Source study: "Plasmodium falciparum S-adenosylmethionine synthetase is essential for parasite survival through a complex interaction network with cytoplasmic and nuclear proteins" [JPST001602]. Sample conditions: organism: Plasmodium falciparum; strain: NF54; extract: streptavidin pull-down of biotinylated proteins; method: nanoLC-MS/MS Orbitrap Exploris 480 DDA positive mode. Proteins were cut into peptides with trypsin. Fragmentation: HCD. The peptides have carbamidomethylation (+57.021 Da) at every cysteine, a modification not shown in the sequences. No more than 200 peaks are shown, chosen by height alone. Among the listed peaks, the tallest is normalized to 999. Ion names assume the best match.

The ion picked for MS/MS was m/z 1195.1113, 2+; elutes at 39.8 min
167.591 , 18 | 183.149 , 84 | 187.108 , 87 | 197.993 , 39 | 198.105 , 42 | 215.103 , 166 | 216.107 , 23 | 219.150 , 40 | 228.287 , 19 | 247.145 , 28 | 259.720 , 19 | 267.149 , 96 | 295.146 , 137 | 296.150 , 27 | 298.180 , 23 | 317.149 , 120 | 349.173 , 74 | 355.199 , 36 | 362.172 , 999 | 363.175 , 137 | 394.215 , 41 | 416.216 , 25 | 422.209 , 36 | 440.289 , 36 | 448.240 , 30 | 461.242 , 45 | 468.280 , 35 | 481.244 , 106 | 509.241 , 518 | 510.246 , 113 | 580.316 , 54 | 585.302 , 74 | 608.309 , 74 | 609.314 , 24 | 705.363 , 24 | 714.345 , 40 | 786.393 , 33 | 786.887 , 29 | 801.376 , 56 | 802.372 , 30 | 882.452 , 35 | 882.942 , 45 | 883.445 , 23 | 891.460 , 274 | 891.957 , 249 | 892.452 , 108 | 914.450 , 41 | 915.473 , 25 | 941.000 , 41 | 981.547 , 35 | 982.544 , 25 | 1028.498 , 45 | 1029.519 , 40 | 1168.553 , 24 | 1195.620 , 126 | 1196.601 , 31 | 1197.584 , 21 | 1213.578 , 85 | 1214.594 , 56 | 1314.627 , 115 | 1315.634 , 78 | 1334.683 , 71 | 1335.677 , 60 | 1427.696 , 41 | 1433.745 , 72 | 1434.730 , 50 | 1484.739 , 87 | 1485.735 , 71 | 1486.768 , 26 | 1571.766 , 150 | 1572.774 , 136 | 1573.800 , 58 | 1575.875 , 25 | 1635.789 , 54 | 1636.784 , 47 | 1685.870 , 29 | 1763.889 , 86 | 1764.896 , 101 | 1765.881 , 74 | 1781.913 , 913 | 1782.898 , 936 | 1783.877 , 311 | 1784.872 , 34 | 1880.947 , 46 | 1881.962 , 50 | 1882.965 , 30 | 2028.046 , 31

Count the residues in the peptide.
Its length is 22 residues.

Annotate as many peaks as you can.
a2	187.108
b2	215.103
b2 iso1	216.107
int(VF-28)	219.150
int(VF)	247.145
int(FF-28)	267.149
int(FF)	295.146
int(FF) iso1	296.150
y3	349.173
int(PISG)	355.199
b3	362.172
b3 iso1	363.175
int(VFF)	394.215
y4	448.240
int(PISGL)	468.280
a4	481.244
b4	509.241
b4 iso1	510.246
a5	580.316
y5	585.302
b5	608.309
b5 iso1	609.314
b6	705.363
y6	714.345
y15^2	786.393
y7	801.376
y7 iso1	802.372
y17-18^2	882.452
y17-17^2	882.942
y17-17^2 iso1	883.445
y17^2	891.460
y17^2 iso1	891.957
y17^2 iso2	892.452
y8	914.450
y18^2	941.000
y9	1028.498
y11	1213.578
y12	1314.627
y12 iso1	1315.634
y13	1427.696
y14	1484.739
y14 iso1	1485.735
y15	1571.766
y15 iso1	1572.774
y17-18	1763.889
y17-17	1764.896
y17	1781.913
y18	1880.947
y18 iso1	1881.962
y18 iso2	1882.965
y19	2028.046

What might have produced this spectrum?
DVFFVPISGLTGQNLSEHVSDK - high

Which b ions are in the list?
b2, b3, b4, b5 and b6.

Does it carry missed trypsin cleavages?
No site was missed.

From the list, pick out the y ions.
y3, y4, y5, y6, y7, y8, y9, y11, y12, y13, y14, y15, y17, y18 and y19.